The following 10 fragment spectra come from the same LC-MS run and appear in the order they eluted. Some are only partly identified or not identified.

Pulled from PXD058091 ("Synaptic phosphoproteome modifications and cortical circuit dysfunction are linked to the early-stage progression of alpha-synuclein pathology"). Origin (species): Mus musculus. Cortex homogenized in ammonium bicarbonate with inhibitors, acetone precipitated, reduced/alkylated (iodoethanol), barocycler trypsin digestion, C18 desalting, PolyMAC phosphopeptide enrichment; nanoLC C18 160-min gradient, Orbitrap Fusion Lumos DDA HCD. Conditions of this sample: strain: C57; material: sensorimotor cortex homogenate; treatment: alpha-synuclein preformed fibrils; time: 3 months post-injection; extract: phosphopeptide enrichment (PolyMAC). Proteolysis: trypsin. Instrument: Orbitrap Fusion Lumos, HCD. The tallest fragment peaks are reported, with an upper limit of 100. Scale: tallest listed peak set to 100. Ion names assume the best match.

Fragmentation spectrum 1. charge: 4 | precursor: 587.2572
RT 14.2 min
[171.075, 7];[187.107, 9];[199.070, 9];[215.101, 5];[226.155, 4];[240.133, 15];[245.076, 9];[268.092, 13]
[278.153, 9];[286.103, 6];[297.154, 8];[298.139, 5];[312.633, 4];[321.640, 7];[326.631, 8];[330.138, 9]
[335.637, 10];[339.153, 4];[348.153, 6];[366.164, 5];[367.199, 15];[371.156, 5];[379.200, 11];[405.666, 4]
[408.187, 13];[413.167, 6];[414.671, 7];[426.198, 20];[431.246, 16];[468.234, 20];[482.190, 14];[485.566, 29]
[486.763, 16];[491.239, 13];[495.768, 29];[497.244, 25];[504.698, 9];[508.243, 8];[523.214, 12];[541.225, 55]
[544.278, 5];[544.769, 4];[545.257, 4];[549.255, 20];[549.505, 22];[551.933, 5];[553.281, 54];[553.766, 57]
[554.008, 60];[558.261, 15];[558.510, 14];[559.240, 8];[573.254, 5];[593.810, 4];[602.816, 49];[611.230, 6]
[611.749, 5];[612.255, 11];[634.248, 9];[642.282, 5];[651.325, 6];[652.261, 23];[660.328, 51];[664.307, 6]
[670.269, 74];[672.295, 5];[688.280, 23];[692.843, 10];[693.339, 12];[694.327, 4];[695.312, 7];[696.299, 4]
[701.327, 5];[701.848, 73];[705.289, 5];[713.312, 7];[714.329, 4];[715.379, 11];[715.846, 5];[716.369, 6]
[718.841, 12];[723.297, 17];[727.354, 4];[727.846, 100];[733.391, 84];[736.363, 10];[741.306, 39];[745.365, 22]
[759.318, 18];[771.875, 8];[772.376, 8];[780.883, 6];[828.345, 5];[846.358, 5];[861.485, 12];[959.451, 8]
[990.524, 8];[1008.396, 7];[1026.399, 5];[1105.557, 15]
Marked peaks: 278.153 [y(2)], 379.200 [y(3)], 508.243 [y(4)], 733.391 [y(6)], 367.199 [y(6)++], 861.485 [y(7)], 431.246 [y(7)++], 990.524 [y(8)], 495.768 [y(8)++], 1105.557 [y(9)], 553.281 [y(9)++], 602.816 [y(10)++], 660.328 [y(11)++], 559.240 [b(5)], 688.280 [b(6)], 759.318 [b(7)], 715.379 [y(6)-H2O], 716.369 [y(6)-NH3], 486.763 [y(8)-H2O++], 544.278 [y(9)-H2O++], 544.769 [y(9)-NH3++], 593.810 [y(10)-H2O++], 651.325 [y(11)-H2O++], 701.848 [y(12)-H3PO4++], 745.365 [y(13)-H3PO4++], 780.883 [y(14)-H3PO4++], 297.154 [b(3)-H2O], 298.139 [b(3)-NH3], 426.198 [b(4)-H2O], 541.225 [b(5)-H2O], 670.269 [b(6)-H2O], 335.637 [b(6)-H2O++], 741.306 [b(7)-H2O], 371.156 [b(7)-H2O++], 414.671 [b(8)-H2O++], 187.107 [DV-CO internal], 215.101 [DV internal], 226.155 [KP internal], 245.076 [ED internal]
Proposed peptide: EGKEDEAST(+79.97)DVDEKPKETMK
How sure: 70%
Alternative assignments: EGKEDEAS(+79.97)TDVDEKPKETMK (30%)
These differ only in where the modification sits.
Taxon: Mus musculus
Precursor neutral mass: 2345.000 Da

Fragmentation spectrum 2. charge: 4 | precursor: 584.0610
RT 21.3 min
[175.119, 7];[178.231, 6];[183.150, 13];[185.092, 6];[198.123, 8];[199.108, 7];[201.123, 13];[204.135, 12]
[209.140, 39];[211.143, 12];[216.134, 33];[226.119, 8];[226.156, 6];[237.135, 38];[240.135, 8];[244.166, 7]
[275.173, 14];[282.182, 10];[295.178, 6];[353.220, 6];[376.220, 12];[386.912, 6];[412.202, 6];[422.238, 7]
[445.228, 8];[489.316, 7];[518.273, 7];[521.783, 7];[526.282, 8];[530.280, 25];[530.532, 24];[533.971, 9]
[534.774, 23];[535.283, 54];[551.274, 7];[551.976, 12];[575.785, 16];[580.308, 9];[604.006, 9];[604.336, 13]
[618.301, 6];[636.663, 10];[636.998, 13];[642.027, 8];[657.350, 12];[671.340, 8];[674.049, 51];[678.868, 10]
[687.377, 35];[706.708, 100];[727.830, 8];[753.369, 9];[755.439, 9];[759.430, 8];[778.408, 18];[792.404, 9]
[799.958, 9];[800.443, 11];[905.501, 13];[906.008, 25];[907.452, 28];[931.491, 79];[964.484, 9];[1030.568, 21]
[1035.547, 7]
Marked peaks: 175.119 [y(1)], 489.316 [y(4)], 604.336 [y(5)], 778.408 [y(7)], 907.452 [y(8)], 1035.547 [y(9)], 518.273 [y(9)++], 687.377 [y(13)++], 799.958 [y(15)++], 636.663 [y(18)+++], 706.708 [y(20)+++], 530.280 [y(20)++++], 216.134 [b(2)], 445.228 [y(8)-H2O++], 678.868 [y(13)-NH3++], 905.501 [y(18)-H3PO4++], 198.123 [b(2)-H2O], 199.108 [b(2)-NH3], 295.178 [b(3)-H2O], 226.119 [PGA internal], 282.182 [PLA internal], 353.220 [PLAA internal], 530.532 [y(20)++++ isotope], 636.998 [y(18)+++ isotope], 906.008 [y(18)-H3PO4++ isotope]
Proposed peptide: SKPLAAS(+79.97)PKPGALKESSDKVSR
How sure: 90%
Bonds covered: 10 of 21
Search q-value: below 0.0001
Taxon: Mus musculus
Precursor neutral mass: 2332.215 Da
Likely interfering peptide: HVGDLGNVTAGK, 2+, precursor 584.31. Ions: 204.135 [y(2)], 237.135 [b(2)], 275.173 [y(3)], 376.220 [y(4)], 792.404 [b(8)], 931.491 [y(10)], 964.484 [b(10)]

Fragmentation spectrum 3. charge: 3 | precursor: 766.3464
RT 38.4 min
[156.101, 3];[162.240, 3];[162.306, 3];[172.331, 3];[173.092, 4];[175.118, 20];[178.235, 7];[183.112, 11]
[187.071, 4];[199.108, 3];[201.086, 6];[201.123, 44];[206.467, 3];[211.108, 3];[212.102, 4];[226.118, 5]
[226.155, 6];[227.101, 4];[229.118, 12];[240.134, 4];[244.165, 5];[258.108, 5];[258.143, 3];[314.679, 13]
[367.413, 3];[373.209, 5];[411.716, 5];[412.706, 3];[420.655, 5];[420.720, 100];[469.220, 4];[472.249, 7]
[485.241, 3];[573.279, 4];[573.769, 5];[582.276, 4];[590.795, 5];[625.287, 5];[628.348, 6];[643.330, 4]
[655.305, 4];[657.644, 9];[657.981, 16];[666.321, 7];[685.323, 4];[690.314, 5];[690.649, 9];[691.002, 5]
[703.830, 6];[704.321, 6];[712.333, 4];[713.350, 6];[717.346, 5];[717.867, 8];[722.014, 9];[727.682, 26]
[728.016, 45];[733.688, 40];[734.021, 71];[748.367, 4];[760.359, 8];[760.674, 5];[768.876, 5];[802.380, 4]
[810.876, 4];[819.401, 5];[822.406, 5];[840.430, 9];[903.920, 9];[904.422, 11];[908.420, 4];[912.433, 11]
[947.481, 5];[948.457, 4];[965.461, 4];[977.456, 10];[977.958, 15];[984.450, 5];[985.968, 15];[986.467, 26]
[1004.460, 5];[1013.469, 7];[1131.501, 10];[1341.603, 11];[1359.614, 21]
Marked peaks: 175.118 [y(1)], 472.249 [y(4)], 628.348 [y(5)], 314.679 [y(5)++], 840.430 [y(7)], 420.720 [y(7)++], 229.118 [b(2)], 411.716 [y(7)-H2O++], 590.795 [y(10)-H3PO4++], 712.333 [y(12)-H3PO4++], 768.876 [y(13)-H3PO4++], 819.401 [y(14)-H3PO4++], 912.433 [y(16)-H3PO4++], 985.968 [y(17)-H3PO4++], 211.108 [b(2)-H2O], 1359.614 [b(12)-H3PO4], 201.123 [a(2)], 733.688 [prec-H3PO4+++], 760.674 [prec-NH3+++], 187.071 [GE internal], 199.108 [PE-CO internal], 227.101 [PE internal], 666.321 [PDRAPE internal], 734.021 [prec-H3PO4+++ isotope], 986.467 [y(17)-H3PO4++ isotope]
Proposed peptide: EVFGETLNES(+79.97)RDPDRAPER
How sure: 99%
Bonds covered: 5 of 18
Taxon: Mus musculus
Precursor neutral mass: 2296.017 Da

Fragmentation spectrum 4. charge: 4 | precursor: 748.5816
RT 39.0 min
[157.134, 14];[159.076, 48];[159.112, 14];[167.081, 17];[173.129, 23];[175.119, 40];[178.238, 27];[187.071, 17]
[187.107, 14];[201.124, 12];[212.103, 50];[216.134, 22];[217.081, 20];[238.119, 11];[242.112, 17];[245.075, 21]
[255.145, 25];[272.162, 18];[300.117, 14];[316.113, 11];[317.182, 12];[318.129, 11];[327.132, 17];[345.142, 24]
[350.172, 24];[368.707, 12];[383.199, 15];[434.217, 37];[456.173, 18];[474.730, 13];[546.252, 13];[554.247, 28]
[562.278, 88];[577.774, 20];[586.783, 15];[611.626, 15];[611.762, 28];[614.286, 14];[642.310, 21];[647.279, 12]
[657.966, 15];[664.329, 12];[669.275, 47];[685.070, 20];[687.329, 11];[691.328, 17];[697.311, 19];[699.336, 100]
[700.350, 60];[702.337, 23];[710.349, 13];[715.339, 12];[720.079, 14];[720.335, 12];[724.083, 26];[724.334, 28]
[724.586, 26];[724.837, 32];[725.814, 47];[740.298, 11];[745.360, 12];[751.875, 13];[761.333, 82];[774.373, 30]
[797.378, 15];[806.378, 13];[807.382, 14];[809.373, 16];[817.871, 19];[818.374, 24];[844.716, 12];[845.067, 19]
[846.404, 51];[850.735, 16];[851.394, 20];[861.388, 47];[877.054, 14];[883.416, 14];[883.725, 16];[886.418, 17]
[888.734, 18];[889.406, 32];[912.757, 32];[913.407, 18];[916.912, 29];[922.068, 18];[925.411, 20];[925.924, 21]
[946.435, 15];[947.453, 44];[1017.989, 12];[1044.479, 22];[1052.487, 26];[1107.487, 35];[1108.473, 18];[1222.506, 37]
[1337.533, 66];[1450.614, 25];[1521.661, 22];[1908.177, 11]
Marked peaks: 175.119 [y(1)], 434.217 [y(3)], 562.278 [y(4)], 699.336 [y(5)], 350.172 [y(5)++], 846.404 [y(6)], 947.453 [y(7)], 1107.487 [y(8)], 554.247 [y(8)++], 1222.506 [y(9)], 611.762 [y(9)++], 1337.533 [y(10)], 669.275 [y(10)++], 1450.614 [y(11)], 725.814 [y(11)++], 1521.661 [y(12)], 761.333 [y(12)++], 817.871 [y(13)++], 861.388 [y(14)++], 925.411 [y(15)++], 1017.989 [y(17)++], 806.378 [y(20)+++], 159.076 [b(2)], 345.142 [b(4)], 809.373 [y(13)-NH3++], 916.912 [y(15)-NH3++], 1052.487 [y(18)-H3PO4++], 212.103 [b(3)-H2O], 327.132 [b(4)-H2O], 456.173 [b(5)-H2O], 1044.479 [b(11)-H3PO4], 586.783 [b(12)-H3PO4++], 724.083 [prec-H3PO4++++], 173.129 [SI-CO internal], 187.071 [AD internal], 201.124 [SI internal], 216.134 [SK internal], 217.081 [DE-CO internal], 245.075 [DE internal], 272.162 [SIA internal], 300.117 [ETS-H2O internal], 316.113 [ADE internal], 317.182 [TSK internal], 318.129 [ETS internal], 724.334 [prec-H3PO4++++ isotope], 724.586 [prec-H3PO4++++ 2nd isotope], 724.837 [prec-H3PO4++++ 3rd isotope], 818.374 [y(13)++ isotope]
Proposed peptide: GTADETSKS(+79.97)GKQSIAIDDC(+57.02)TFHQC(+57.02)VR
How sure: 80%
Alternative assignments: GTADETS(+79.97)KSGKQSIAIDDC(+57.02)TFHQC(+57.02)VR (15%)
These differ only in where the modification sits.
Taxon: Mus musculus
Precursor neutral mass: 2990.297 Da

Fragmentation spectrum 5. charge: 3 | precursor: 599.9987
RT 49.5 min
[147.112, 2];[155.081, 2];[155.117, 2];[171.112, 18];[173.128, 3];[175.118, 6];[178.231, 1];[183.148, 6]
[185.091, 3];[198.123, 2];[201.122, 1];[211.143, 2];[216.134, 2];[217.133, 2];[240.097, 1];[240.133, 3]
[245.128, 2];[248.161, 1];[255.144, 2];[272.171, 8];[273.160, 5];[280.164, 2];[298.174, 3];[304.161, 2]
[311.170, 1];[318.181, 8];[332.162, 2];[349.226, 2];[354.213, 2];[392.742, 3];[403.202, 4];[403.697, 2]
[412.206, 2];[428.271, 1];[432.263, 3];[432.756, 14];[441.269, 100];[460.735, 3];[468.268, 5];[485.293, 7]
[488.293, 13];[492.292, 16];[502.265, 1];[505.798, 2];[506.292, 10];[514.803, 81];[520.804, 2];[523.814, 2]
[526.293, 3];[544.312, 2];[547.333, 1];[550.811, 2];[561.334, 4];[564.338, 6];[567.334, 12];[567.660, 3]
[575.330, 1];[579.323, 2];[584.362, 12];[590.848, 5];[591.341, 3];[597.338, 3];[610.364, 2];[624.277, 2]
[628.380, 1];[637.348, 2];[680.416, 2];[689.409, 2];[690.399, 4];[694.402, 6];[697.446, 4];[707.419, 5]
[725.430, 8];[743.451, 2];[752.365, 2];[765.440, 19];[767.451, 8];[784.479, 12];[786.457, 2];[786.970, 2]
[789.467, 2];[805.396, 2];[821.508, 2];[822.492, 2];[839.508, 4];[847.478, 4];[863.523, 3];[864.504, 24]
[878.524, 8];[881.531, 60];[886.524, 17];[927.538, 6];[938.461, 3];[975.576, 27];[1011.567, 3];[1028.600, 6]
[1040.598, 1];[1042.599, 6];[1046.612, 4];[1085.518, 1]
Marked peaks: 147.112 [y(1)], 547.333 [y(4)], 694.402 [y(5)], 765.440 [y(6)], 878.524 [y(7)], 975.576 [y(8)], 488.293 [y(8)++], 1046.612 [y(9)], 523.814 [y(9)++], 216.134 [b(2)], 624.277 [b(5)], 752.365 [b(6)], 412.206 [b(7)++], 460.735 [b(8)++], 786.457 [y(14)-H3PO4++], 198.123 [b(2)-H2O], 240.097 [b(4)-NH3++], 526.293 [b(5)-H3PO4], 725.430 [b(7)-H3PO4], 805.396 [b(7)-H2O], 403.202 [b(7)-H2O++], 403.697 [b(7)-NH3++], 822.492 [b(8)-H3PO4], 567.334 [prec-H3PO4+++]
Proposed peptide: KSS(+79.97)IQKAPIAFRPFK
How sure: 75%
Alternative assignments: KS(+79.97)SIQKAPIAFRPFK (25%)
These differ only in where the modification sits.
Taxon: Mus musculus
Precursor neutral mass: 1796.974 Da

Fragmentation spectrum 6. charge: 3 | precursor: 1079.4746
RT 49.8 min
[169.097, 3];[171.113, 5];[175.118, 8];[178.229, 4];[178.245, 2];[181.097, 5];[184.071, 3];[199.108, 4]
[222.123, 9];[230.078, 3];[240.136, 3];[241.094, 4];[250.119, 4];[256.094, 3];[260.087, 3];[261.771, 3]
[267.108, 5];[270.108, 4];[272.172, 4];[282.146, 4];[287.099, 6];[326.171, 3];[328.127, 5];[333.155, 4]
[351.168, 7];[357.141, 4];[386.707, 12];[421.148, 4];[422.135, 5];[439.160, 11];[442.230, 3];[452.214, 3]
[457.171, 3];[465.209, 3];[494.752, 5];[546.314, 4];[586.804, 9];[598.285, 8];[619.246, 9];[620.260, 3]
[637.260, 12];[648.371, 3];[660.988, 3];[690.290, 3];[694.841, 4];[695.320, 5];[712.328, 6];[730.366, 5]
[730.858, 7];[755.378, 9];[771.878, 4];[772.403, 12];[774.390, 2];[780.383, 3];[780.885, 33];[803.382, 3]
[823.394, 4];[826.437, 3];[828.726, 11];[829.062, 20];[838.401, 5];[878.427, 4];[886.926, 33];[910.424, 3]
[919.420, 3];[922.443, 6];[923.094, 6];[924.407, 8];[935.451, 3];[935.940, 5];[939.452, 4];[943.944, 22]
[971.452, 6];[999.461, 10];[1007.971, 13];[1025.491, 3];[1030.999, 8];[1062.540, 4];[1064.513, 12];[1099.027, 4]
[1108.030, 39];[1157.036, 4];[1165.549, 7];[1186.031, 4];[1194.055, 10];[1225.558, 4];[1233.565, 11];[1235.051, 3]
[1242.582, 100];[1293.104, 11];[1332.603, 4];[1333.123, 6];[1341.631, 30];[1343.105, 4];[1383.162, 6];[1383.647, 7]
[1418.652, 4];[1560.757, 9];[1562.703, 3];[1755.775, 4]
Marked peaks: 175.118 [y(1)], 546.314 [y(4)], 772.403 [y(6)], 386.707 [y(6)++], 586.804 [y(10)++], 694.841 [y(12)++], 730.366 [y(13)++], 1560.757 [y(14)], 780.885 [y(14)++], 838.401 [y(15)++], 886.926 [y(16)++], 943.944 [y(17)++], 1007.971 [y(18)++], 1064.513 [y(19)++], 1108.030 [y(20)++], 1165.549 [y(21)++], 1194.055 [y(22)++], 1242.582 [y(23)++], 1293.104 [y(24)++], 1341.631 [y(25)++], 230.078 [b(3)], 287.099 [b(4)], 755.378 [y(6)-NH3], 971.452 [y(8)-NH3], 771.878 [y(14)-H2O++], 999.461 [y(18)-NH3++], 1099.027 [y(20)-H2O++], 1157.036 [y(21)-NH3++], 1233.565 [y(23)-H2O++], 1333.123 [y(25)-NH3++], 1383.162 [y(26)-H3PO4++], 457.171 [b(6)-H3PO4], 171.113 [PT-CO internal], 181.097 [PT-H2O internal], 199.108 [PT internal], 260.087 [GDS internal], 270.108 [PGD internal], 357.141 [PGDS internal], 598.285 [PGDSLQ internal]
Proposed peptide: GDGGST(+79.97)PTPGDSLQNPDTASEALSEPESQRR
How sure: 80%
Alternative assignments: GDGGS(+79.97)TPTPGDSLQNPDTASEALSEPESQRR (20%)
These differ only in where the modification sits.
Taxon: Mus musculus
Precursor neutral mass: 3235.402 Da

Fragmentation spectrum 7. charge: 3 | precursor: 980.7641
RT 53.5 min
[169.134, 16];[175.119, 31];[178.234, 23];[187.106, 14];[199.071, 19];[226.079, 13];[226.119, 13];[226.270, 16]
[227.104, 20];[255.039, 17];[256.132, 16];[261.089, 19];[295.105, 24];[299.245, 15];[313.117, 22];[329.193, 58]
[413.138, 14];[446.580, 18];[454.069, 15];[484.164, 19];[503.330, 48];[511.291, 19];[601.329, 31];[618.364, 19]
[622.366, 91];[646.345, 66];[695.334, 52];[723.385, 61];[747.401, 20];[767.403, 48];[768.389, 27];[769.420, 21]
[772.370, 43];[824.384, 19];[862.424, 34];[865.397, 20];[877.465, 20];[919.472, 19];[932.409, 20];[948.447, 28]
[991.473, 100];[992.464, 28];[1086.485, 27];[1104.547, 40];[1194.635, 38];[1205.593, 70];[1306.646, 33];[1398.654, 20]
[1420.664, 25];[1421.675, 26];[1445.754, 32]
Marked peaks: 175.119 [y(1)], 503.330 [y(4)], 618.364 [y(5)], 747.401 [y(6)], 862.424 [y(7)], 991.473 [y(8)], 1104.547 [y(9)], 1205.593 [y(10)], 1306.646 [y(11)], 1420.664 [y(12)], 1086.485 [y(19)++], 255.039 [b(2)], 601.329 [y(5)-NH3], 1421.675 [y(12) isotope]
Proposed peptide: SS(+79.97)SSVQLMESSESTNTTIEDEDTKVR
How sure: 25%
Alternative assignments: SSSS(+79.97)VQLMESSESTNTTIEDEDTKVR (25%); SSS(+79.97)SVQLMESSESTNTTIEDEDTKVR (15%); S(+79.97)SSSVQLMESSESTNTTIEDEDTKVR (15%)
These differ only in where the modification sits.
Taxon: Mus musculus
Precursor neutral mass: 2939.270 Da

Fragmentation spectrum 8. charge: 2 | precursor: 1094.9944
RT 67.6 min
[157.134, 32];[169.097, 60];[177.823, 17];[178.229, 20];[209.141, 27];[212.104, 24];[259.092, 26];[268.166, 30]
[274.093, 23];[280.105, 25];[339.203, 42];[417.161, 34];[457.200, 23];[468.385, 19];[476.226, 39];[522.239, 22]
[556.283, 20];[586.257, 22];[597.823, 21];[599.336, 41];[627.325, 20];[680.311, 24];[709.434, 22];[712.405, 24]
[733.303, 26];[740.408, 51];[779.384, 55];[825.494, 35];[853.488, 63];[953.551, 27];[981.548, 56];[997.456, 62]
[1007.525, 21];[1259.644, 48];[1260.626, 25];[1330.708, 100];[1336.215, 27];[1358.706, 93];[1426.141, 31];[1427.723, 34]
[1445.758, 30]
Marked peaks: 556.283 [b(5)], 627.325 [b(6)], 740.408 [b(7)], 853.488 [b(8)], 981.548 [b(9)], 1259.644 [b(11)], 1358.706 [b(12)], 1445.758 [b(13)], 259.092 [y(2)-H2O], 417.161 [y(4)-H3PO4], 733.303 [y(7)-H3PO4], 1427.723 [b(13)-H2O], 825.494 [a(8)], 953.551 [a(9)], 1330.708 [a(12)]
Proposed peptide: RAEAQALLQDYVSTQS(+79.97)AEE
How sure: 85%
Alternative assignments: RAEAQALLQDYVST(+79.97)QSAEE (10%)
These differ only in where the modification sits.
Bonds covered: 8 of 18
Precursor neutral mass: 2187.974 Da

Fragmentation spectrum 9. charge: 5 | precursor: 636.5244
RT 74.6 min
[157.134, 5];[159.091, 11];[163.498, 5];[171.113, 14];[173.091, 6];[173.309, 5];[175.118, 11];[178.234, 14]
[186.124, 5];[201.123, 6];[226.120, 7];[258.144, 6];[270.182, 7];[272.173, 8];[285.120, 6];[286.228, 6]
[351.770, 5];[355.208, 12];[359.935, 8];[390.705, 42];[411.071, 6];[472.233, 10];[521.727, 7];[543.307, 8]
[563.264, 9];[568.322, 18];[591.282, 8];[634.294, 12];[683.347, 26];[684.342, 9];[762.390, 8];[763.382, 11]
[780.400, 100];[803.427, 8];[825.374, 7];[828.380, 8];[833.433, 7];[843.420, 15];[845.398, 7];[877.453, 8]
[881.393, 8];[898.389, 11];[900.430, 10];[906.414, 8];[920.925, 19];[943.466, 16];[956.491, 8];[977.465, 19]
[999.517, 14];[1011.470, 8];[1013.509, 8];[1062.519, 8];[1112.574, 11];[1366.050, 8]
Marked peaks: 355.208 [y(3)], 568.322 [y(5)], 683.347 [y(6)], 780.400 [y(7)], 390.705 [y(7)++], 943.466 [y(8)], 472.233 [y(8)++], 920.925 [y(16)++], 977.465 [y(17)++], 171.113 [b(2)], 270.182 [b(3)], 201.123 [y(2)-NH3], 762.390 [y(7)-H2O], 763.382 [y(7)-NH3], 173.091 [TA internal], 258.144 [GVT internal], 634.294 [PDVNHA internal], 159.091 [immonium W]
Proposed peptide: LGVTADDVKNVIIWGNHSSTQYPDVNHAK
How sure: 90%
Bonds covered: 9 of 28
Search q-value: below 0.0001
Taxon: Mus musculus
Precursor neutral mass: 3177.586 Da

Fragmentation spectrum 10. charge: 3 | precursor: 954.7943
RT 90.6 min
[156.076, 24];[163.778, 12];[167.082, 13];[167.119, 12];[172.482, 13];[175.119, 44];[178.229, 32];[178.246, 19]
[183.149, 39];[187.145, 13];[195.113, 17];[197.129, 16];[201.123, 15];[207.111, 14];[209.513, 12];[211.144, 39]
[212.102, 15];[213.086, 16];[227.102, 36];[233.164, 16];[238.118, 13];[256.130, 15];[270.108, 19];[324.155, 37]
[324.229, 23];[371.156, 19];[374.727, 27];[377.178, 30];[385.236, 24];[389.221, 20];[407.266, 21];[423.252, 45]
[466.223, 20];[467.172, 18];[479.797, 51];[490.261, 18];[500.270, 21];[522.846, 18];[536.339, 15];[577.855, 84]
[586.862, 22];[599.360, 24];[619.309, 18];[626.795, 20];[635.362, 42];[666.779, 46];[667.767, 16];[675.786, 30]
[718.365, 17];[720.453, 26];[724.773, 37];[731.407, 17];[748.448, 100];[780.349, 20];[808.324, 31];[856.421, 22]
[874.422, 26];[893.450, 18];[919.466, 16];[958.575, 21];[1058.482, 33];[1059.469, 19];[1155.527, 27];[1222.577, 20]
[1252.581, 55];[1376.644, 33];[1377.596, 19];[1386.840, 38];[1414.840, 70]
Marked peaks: 175.119 [y(1)], 377.178 [y(3)], 490.261 [y(4)], 619.309 [y(5)], 718.365 [y(6)], 724.773 [y(12)++], 635.362 [b(5)], 748.448 [b(6)], 374.727 [b(6)++], 423.252 [b(7)++], 958.575 [b(8)], 479.797 [b(8)++], 536.339 [b(9)++], 586.862 [b(10)++], 1414.840 [b(12)], 874.422 [y(8)-H3PO4], 675.786 [y(12)-H3PO4++], 577.855 [b(10)-H2O++], 720.453 [a(6)], 1386.840 [a(12)], 324.155 [EPP internal], 324.229 [LPL internal]
Proposed peptide: LRVEHLPLLTIEPPS(+79.97)DSS(+79.97)VELSDR
How sure: 50%
Alternative assignments: LRVEHLPLLTIEPPS(+79.97)DS(+79.97)SVELSDR (45%)
These differ only in where the modification sits.
Taxon: Mus musculus
Precursor neutral mass: 2861.361 Da